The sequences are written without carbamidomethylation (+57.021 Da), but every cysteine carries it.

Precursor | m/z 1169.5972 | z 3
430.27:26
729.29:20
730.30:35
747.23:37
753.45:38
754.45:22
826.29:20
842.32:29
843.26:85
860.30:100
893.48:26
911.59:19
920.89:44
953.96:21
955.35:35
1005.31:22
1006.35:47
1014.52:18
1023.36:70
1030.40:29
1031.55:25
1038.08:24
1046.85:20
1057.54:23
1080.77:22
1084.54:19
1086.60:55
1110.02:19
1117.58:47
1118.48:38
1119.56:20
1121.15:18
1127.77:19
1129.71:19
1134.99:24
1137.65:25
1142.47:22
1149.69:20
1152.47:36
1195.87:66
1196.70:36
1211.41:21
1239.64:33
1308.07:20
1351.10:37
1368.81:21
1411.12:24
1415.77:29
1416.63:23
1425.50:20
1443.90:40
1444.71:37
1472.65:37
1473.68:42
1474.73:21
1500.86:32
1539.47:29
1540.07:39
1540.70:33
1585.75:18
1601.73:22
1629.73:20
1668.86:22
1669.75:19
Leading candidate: LHSAVLGQSHSPPVAADHTEGPFSETTPLLPGTR (prob. 90%)
Theoretical neutral mass: 3505.7590 Da
Error: +3.1 ppm
Intensity explained: 40%
Bond coverage: 14 of 33
From protein: V-type proton ATPase subunit a (Tcirg1, Q91W06)
Location: 127-160
Measured neutral mass: 3505.770 Da
Residues whose order the peaks leave open: L1-S3, A4-L6, G7-Q8, P12-D17, H18-T19, P22-S24, P28-L30, P31-R34
Peak annotations: 430.27 (y4), 753.45 (y7), 754.45 (y7 isotope), 893.48 (b9), 911.59 (y17-H2O++), 920.89 (y17++), 953.96 (b19++), 955.35 (y9), 1030.40 (b10), 1046.85 (b21++), 1057.54 (y31+++), 1084.54 (y10), 1117.58 (b11), 1118.48 (b11 isotope), 1195.87 (y23++), 1308.07 (y25++), 1351.10 (y26++), 1368.81 (b27-H2O++), 1415.77 (y13), 1416.63 (y13 isotope), 1443.90 (y28++), 1472.65 (y14), 1473.68 (b29-H2O++), 1539.47 (b30++), 1585.75 (y31++), 1601.73 (y15)

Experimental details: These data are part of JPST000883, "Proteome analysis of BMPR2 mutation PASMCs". Organism of origin: Mus musculus. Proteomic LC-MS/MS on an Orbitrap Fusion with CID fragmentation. Recorded for this sample: material: pulmonary artery smooth muscle cells; genotype: BMPR2 mutant, PERK conditional knockout; treatment: hypoxia. Protease used: trypsin. Instrument for these spectra: Orbitrap Fusion ETD. Fragment m/z values are accurate only to about 0.5.